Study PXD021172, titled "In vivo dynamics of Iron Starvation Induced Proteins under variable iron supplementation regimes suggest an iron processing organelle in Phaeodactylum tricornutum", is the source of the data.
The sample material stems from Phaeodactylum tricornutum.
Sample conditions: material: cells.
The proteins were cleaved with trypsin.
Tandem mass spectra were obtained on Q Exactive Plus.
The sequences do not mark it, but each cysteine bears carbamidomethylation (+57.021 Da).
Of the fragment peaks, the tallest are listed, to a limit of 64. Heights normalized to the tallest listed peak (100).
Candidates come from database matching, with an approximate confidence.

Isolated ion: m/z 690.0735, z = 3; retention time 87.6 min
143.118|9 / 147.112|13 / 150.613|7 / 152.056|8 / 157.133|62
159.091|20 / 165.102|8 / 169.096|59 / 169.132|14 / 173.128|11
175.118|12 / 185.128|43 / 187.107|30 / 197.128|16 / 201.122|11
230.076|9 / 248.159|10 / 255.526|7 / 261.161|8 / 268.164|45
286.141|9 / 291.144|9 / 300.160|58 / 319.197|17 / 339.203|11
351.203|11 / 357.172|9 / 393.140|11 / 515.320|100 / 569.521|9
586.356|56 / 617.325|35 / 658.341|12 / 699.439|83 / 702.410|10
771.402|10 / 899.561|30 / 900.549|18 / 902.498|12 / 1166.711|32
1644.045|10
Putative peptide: ALDVAFLATPAVSLLAPVATK (prob. 0.99)
Modified residues: none; Chemical formula: C97H162N22O27; Explained intensity: 79%
Peak labels:
147.112 → y1+
157.133 → a2+
169.096 → int. PA
169.132 → int. PV-CO
185.128 → b2+
187.107 → int. VS
197.128 → int. PV
201.122 → y4-NH3++
248.159 → y2+
261.161 → int. FL
268.164 → int. PAV
286.141 → int. DVA
300.160 → b3+
319.197 → y3+
339.203 → int. APVA
515.320 → y5+
586.356 → y6+
617.325 → b6+
699.439 → y7+
899.561 → y9+
902.498 → b9+
1166.711 → y12+